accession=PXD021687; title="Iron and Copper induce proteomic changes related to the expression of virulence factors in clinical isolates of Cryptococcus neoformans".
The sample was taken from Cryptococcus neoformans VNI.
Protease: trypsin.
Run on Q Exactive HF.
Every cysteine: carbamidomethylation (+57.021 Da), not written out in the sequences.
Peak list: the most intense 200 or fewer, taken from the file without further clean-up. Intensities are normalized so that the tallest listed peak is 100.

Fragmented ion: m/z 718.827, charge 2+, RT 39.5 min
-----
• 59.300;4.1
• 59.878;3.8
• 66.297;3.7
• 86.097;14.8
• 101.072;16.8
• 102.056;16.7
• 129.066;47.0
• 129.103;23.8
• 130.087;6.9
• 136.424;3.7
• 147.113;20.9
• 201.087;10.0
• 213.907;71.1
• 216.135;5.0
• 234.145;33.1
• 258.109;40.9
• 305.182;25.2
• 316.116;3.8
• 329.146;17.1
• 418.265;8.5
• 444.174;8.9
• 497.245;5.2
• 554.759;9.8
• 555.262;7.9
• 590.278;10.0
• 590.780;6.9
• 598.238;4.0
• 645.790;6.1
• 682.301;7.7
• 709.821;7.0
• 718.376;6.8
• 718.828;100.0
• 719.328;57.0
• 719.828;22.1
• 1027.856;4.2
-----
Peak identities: imm(L/I) = 86.097 | a2 = 101.072 | imm(E) = 102.056 | b2 = 129.066 | y1-H2O = 129.103 | y1-NH3 = 130.087 | y1 = 147.113 | int. AE = 201.087 | y2-H2O = 216.135 | y2 = 234.145 | b3 = 258.109 | y3 = 305.182 | int. EAD = 316.116 | b4 = 329.146 | y4 = 418.265 | b5 = 444.174 | y9++ = 497.245 | y10++ = 554.759 | y10++ isotope = 555.262 | y11++ = 590.278 | y11++ isotope = 590.780 | y12-H2O++ = 645.790 | prec-H2O++ = 709.821 | prec++ = 718.828 | prec++ isotope = 719.328 | prec++ 2nd isotope = 719.828
Peptide call: GAEADGMHSYLASK
Est. probability: 99%
Competing matches: none in contention
Modifications: none | Chemical formula: C60H93N17O22S | Theoretical neutral mass: 1435.6402 Da | Source protein: D-lactaldehyde dehydrogenase (CNAG_02182, J9VN11) | Location: 162-175 | Taxon: Cryptococcus neoformans | Neutral mass: 1435.639 Da | Residues whose order the peaks leave open: G1-A2, G6-Y10